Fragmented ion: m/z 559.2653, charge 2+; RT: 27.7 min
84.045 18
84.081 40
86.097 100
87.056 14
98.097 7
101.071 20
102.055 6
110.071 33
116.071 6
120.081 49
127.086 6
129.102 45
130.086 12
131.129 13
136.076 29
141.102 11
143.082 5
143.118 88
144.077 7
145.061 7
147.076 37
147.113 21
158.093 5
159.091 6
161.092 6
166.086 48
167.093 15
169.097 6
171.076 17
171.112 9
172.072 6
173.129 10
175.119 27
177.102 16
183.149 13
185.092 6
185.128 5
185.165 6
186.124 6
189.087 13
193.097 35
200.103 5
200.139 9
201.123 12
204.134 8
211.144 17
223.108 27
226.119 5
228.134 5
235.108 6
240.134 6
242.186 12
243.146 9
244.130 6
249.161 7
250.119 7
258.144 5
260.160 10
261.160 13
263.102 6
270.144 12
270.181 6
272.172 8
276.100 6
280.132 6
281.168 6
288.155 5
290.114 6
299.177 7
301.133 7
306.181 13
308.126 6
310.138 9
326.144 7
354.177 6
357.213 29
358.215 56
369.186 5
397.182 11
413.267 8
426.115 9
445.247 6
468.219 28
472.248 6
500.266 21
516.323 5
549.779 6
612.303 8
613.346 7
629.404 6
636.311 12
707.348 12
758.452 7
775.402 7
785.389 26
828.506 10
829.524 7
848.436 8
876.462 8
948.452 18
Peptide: TSHAAPAATSGF [confident]
Mods: none
Elemental formula: C48H72N14O17
Theoretical neutral mass: 1116.5200 Da
Mass error: -3.5 ppm
Backbone bonds with an ion: 9 of 11
Precursor neutral mass: 1116.516 Da
Termini: one end was not made by the enzyme
Stretches of unproven order: T1-S2, P6-A7
Assigned peaks:
* 110.071 = immonium H
* 120.081 = immonium F
* 161.092 = a2
* 166.086 = y1
* 171.076 = b2-H2O
* 189.087 = b2
* 223.108 = y2
* 310.138 = y3
* 326.144 = b3
* 354.177 = b8 2+
* 369.186 = a4
* 397.182 = b4
* 468.219 = b5
* 636.311 = b7
* 707.348 = b8

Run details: Recorded for this sample: material: liver. Digestion of the proteins employed trypsin. Fragmentation = HCD.